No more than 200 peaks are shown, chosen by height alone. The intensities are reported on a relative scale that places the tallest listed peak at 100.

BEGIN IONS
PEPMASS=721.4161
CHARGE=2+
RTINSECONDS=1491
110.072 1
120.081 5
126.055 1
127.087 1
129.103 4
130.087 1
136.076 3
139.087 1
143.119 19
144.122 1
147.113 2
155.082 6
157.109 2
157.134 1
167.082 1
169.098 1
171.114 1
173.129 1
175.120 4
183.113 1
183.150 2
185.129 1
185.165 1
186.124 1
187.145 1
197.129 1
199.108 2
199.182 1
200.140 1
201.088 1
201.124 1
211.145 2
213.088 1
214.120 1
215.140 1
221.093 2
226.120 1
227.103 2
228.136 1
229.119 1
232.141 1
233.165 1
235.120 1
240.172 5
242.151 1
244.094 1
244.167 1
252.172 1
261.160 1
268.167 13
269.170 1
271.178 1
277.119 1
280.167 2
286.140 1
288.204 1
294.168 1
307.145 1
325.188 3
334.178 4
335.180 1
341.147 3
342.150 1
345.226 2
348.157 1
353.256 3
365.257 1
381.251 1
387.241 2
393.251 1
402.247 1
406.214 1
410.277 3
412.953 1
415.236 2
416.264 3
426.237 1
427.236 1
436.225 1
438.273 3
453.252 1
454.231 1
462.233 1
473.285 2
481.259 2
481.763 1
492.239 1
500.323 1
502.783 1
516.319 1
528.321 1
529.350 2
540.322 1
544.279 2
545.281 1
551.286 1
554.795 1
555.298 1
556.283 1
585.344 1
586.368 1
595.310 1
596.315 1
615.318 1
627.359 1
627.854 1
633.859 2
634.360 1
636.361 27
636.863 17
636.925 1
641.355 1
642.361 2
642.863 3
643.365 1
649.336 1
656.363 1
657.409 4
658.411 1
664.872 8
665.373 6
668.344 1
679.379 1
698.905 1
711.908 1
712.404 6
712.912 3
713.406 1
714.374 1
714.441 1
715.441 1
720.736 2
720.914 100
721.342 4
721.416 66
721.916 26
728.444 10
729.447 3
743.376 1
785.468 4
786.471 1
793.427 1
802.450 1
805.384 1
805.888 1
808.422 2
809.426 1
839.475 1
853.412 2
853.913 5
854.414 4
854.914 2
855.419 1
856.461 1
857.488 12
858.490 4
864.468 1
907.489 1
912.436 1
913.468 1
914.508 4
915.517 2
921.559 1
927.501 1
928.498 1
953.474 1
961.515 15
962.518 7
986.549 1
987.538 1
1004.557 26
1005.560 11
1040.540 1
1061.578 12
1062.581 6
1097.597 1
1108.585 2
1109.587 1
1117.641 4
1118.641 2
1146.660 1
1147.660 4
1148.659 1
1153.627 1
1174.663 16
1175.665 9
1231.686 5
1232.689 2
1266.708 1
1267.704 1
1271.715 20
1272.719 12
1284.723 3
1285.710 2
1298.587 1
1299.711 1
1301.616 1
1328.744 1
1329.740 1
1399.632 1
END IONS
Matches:
  [Carbamidomethyl]-LPGIFEAQIAGLR (likely, 75%)
Explained peaks: 175.120 y1 +R | 288.204 y2 +L | 345.226 y3 +G | 416.264 y4 +A | 529.350 y5 +I | 657.409 y6 +Q | 728.444 y7 +A | 857.488 y8 +E | 1004.557 y9 +F | 502.783 y9^2 | 1117.641 y10 +I | 1174.663 y11 +G | 1271.715 y12 +P | 636.361 y12^2 | 171.114 b1 +[Carbamidomethyl]-L | 268.167 b2 +P | 325.188 b3 +G | 438.273 b4 +I | 585.344 b5 +F | 1097.597 b10 | 157.109 y1-H2O | 271.178 y2-NH3 | 839.475 y8-H2O | 986.549 y9-H2O | 987.538 y9-NH3 | 627.359 y12-H2O^2 | 627.854 y12-NH3^2 | 143.119 a1 | 240.172 a2 | 410.277 a4 | 712.404 precursor-H2O^2 | 721.416 precursor^2 | 127.087 internal PG-CO | 155.082 internal PG | 157.134 internal IA-CO | 185.129 internal IA | 201.088 internal EA | 233.165 internal IF-CO | 242.151 internal QI | 261.160 internal IF | 277.119 internal FE | 348.157 internal FEA | 415.236 internal PGIF | 544.279 internal PGIFE | 615.318 internal PGIFEA | 120.081 imm. F | 144.122 a1 iso1 | 269.170 b2 iso1 | 545.281 internal PGIFE iso1 | 636.863 y12^2 iso1 | 658.411 y6 iso1 | 712.912 precursor-H2O^2 iso1 | 721.916 precursor^2 iso1 | 729.447 y7 iso1 | 858.490 y8 iso1 | 1005.560 y9 iso1 | 1118.641 y10 iso1 | 1175.665 y11 iso1 | 1272.719 y12 iso1

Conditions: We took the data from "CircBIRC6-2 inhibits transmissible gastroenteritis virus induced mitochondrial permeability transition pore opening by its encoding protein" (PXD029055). The sample was taken from Sus scrofa domesticus. Porcine IPEC-J2 cells overexpressing Flag-tagged BIRC6-236aa were infected with the virus. Lysates were immunoprecipitated with anti-Flag or control IgG in two replicates to identify interacting proteins, and one run analysed BIRC6-236aa peptides. IPEC-J2 cells transfected with Flag-BIRC6-236aa for 48 h, then infected with TGEV at 1 MOI for 12 h. Lysates immunoprecipitated with anti-Flag or IgG on protein A/G agarose, run on SDS-PAGE, trypsin digested, nanoLC-MS/MS on Orbitrap (DDA). Sample details: strain: IPEC-J2; material: cells; genotype: overexpression of Flag-BIRC6-236aa; treatment: TGEV infection; dose: 1 MOI; time: 12 h after infection; extract: anti-Flag immunoprecipitate. Digestion enzyme: trypsin. Acquisition details: instrument Orbitrap Fusion Lumos, fragmentation HCD.